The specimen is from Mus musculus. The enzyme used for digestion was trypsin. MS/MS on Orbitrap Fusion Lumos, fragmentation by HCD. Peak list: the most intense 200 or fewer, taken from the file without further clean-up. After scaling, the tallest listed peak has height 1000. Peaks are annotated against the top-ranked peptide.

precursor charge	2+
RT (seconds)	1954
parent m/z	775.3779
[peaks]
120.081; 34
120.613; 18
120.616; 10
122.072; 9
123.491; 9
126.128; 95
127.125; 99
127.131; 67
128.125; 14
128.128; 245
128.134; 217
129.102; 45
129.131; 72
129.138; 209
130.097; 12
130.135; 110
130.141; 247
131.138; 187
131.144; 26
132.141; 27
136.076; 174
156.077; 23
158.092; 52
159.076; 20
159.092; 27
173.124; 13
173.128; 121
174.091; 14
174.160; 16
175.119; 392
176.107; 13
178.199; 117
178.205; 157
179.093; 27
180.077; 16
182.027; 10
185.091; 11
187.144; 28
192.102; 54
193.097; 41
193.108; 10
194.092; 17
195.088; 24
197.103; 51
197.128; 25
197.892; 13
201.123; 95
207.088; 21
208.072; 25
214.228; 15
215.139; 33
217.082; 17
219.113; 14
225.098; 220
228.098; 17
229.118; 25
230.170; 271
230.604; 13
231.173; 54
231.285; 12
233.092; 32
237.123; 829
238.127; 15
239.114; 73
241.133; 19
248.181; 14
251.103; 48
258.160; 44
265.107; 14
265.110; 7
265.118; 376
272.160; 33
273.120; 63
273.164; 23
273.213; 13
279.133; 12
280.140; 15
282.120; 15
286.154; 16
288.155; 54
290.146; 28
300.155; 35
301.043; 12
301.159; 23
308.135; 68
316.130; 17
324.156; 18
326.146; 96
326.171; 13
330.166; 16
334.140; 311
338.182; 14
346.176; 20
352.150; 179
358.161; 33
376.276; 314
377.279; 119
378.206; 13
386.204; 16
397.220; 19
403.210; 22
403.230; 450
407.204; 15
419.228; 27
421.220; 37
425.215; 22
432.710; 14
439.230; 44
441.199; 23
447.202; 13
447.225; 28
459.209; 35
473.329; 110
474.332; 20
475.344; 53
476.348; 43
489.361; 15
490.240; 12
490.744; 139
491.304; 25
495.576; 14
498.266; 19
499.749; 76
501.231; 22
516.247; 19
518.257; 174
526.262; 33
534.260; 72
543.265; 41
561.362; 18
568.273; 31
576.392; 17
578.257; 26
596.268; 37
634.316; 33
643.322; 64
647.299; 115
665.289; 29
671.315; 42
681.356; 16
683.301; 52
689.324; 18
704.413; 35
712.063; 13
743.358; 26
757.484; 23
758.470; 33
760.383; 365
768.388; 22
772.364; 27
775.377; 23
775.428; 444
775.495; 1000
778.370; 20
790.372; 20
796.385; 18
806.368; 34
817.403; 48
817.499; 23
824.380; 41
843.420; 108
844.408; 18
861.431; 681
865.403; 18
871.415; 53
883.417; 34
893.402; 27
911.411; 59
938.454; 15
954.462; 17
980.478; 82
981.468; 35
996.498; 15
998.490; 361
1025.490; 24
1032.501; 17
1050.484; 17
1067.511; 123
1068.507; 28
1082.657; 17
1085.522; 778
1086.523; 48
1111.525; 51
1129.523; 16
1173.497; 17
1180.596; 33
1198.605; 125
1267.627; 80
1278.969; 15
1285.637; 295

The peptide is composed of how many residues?
A total of 13 residues.

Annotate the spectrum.
mz,ion
175.12,y(1) +R
290.15,y(2) +D
403.23,y(3) +L
518.26,y(4) +D
647.30,y(5) +E
760.38,y(6) +L
861.43,y(7) +T
998.49,y(8) +H
499.75,y(8)++
1085.52,y(9) +S
543.27,y(9)++
1198.61,y(10) +I
1285.64,y(11) +S
643.32,y(11)++
265.12,b(2) +TY
352.15,b(3) +S
689.32,b(6) +ISH
790.37,b(7) +T
1032.50,b(9) +LE
158.09,y(1)-NH3
273.12,y(2)-NH3
386.20,y(3)-NH3
501.23,y(4)-NH3
743.36,y(6)-NH3
843.42,y(7)-H2O
844.41,y(7)-NH3
980.48,y(8)-H2O
981.47,y(8)-NH3
490.74,y(8)-H2O++
1067.51,y(9)-H2O
1180.60,y(10)-H2O
1267.63,y(11)-H2O
634.32,y(11)-H2O++
334.14,b(3)-H2O
447.23,b(4)-H2O
534.26,b(5)-H2O
671.32,b(6)-H2O
772.36,b(7)-H2O
1129.52,b(10)-H2O
237.12,a(2)
324.16,a(3)
775.38,prec++
173.13,internal SI-CO
187.14,internal TL-CO
197.10,internal SH-CO
197.13,internal TL-H2O
201.12,internal SI
207.09,internal SH-H2O
215.14,internal TL
225.10,internal SH
229.12,internal DL
233.09,internal YS-H2O
239.11,internal HT
251.10,internal YS
288.16,internal SIS
308.14,internal SHT-H2O
326.15,internal SHT
338.18,internal ISH
358.16,internal LED
425.22,internal SISH
439.23,internal ISHT
459.21,internal TLED
136.08,immonium Y
126.13,reporter ion
127.13,reporter ion
127.13,reporter ion
128.13,reporter ion
128.13,reporter ion
128.13,reporter ion
129.13,reporter ion
129.14,reporter ion
130.14,reporter ion
130.14,reporter ion
131.14,reporter ion
131.14,reporter ion
132.14,reporter ion isotope
238.13,a(2) isotope
1068.51,y(9)-H2O isotope
1086.52,y(9) isotope

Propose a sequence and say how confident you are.
TYSISHTLEDLDR
How sure: firm